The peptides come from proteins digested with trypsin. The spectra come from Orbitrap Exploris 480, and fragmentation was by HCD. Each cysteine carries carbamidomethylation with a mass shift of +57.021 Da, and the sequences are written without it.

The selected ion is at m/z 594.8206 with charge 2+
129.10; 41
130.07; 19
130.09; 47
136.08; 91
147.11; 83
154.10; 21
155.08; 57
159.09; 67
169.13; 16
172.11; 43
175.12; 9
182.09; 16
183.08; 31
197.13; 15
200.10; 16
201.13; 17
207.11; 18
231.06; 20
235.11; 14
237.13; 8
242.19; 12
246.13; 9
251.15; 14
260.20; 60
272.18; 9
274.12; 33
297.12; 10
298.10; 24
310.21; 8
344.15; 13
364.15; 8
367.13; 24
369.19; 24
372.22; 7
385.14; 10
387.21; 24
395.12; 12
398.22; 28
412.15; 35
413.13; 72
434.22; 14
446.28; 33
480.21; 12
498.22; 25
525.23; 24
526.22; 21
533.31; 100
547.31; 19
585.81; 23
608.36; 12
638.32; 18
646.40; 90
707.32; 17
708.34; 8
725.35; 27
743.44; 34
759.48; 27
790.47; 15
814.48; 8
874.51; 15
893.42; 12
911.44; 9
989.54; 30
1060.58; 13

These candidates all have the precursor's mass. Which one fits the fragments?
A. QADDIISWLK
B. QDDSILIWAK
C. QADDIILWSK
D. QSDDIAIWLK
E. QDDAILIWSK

A (QADDIISWLK).

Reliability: 0.99
Explained peaks:
m/z 129.10: y1-18
m/z 130.09: y1-17
m/z 147.11: y1
m/z 159.09: imm. W
m/z 172.11: a2
m/z 182.09: b2-18
m/z 183.08: b2-17
m/z 200.10: b2
m/z 201.13: int. IS
m/z 231.06: int. DD
m/z 242.19: y2-18
m/z 246.13: int. SW-28
m/z 260.20: y2
m/z 274.12: int. SW
m/z 297.12: b3-18
m/z 298.10: b3-17
m/z 344.15: int. DDI
m/z 369.19: int. ISW-18
m/z 387.21: int. ISW
m/z 412.15: b4-18
m/z 413.13: b4-17
m/z 446.28: y3
m/z 525.23: b5-18
m/z 526.22: b5-17
m/z 533.31: y4
m/z 585.81: parent-18^2
m/z 638.32: b6-18
m/z 646.40: y5
m/z 725.35: b7-18
m/z 759.48: y6
m/z 874.51: y7
m/z 911.44: b8-18
m/z 989.54: y8
m/z 1060.58: y9
Likely co-fragmented peptide: IHFPLVTYAPVISAEK (3+, m/z 595.67): b2 251.15, b3 398.22, y4 434.22, y5 547.31, b5 608.36, y7 743.44, y8 814.48